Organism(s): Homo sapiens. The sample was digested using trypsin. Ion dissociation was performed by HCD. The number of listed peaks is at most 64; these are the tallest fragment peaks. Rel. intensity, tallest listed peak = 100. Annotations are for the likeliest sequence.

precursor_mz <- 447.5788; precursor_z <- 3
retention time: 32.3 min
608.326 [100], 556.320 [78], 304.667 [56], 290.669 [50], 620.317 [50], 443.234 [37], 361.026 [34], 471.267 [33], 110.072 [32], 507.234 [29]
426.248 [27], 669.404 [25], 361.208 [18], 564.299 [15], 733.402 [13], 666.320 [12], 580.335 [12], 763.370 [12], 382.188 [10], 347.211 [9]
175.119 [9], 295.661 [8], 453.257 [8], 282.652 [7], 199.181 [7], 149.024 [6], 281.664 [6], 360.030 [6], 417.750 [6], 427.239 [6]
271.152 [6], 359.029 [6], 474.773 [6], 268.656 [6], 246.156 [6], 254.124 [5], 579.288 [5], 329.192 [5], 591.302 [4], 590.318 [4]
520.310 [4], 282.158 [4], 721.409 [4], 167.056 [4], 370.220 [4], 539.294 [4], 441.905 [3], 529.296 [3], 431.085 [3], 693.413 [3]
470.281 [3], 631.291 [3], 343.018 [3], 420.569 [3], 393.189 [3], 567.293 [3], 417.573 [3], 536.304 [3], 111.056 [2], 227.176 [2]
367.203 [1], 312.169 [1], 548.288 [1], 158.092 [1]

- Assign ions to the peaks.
  y1 +R 175.12; y2 +A 246.16; y3 +M[Oxidation] 393.19; y4 +N 507.23; y4++ 254.12; y5 +L 620.32; y6 +I 733.40; y6++ 367.20; b2 +NR 271.15; b3 +V 370.22; b4 +T 471.27; b5 +H 608.33; b5++ 304.67; b6 +I 721.41; b6++ 361.21; b7++ +L 417.75; b8++ +N 474.77; b9++ +M[Oxidation] 548.29; y1-NH3 158.09; y3-CH4SO 329.19; y4-CH4SO 443.23; y5-CH4SO 556.32; y6-CH4SO 669.40; b4-H2O 453.26; b5-H2O 590.32; b5-NH3 591.30; b5-H2O++ 295.66; a5 580.34; a6 693.41; p-CH4SO+++ 426.25; p-NH3+++ 441.91; IL-CO internal 199.18; IL internal 227.18; imm(H) 110.07

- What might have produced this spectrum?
  NRVTHILNM[Oxidation]AR
Reliability: 99%

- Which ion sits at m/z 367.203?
  The peak at m/z 367.203 is y6++: the last 6 residues (ILNMAR), charge 2+.